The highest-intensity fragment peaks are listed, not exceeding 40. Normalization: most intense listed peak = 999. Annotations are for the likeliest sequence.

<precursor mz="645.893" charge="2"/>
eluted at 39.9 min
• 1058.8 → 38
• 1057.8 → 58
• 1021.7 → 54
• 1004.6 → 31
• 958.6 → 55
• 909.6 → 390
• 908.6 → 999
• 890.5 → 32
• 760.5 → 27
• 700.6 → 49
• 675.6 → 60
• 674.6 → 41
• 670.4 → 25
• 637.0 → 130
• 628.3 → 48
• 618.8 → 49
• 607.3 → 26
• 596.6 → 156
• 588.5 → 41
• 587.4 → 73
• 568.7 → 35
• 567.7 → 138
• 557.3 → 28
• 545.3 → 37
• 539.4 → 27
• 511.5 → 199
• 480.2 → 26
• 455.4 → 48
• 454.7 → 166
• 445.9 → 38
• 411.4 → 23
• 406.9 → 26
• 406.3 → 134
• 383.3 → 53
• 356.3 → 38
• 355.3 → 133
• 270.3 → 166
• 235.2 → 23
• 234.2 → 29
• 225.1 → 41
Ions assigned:
- y2, 234.2
- y5, 545.3
- y6, 674.6
- y7^2, 406.3
- y8, 908.6
- y8^2, 454.7
- y9, 1021.7
- y9^2, 511.5
- y10^2, 567.7
- y11^2, 596.6
- b3, 270.3
- b4, 383.3
- b9, 958.6
- b10, 1057.8
- y8-H2O, 890.5
- y9-NH3, 1004.6
- a4, 355.3
- prec-H2O^2, 637.0
- y8 M+1, 909.6
- b10 M+1, 1058.8
Hits:
* VGLLPHEVIVSK - 99%
Monoisotopic mass: 1289.7707 Da; Backbone bonds with an ion: 9 of 11; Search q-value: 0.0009; Protein: Leucine-binding protein domain-containing protein (ACA1_279470, L8H749); Protein's organism: Acanthamoeba castellanii; Measured neutral mass: 1289.771 Da

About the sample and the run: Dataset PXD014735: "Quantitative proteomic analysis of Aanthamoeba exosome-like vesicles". The specimen is from Acanthamoeba castellanii. The sample: strain: ATCC 30010; material: extracellular vesicles from culture supernatant; medium: PYG medium (proteose peptone yeast extract glucose); extract: exosome-like vesicle protein, trypsin digest, desalted. Peptides were produced with trypsin as the protease. Instrument: LTQ Orbitrap (fragmentation by CID). Low-resolution MS/MS; allow 0.5 m/z on fragment masses.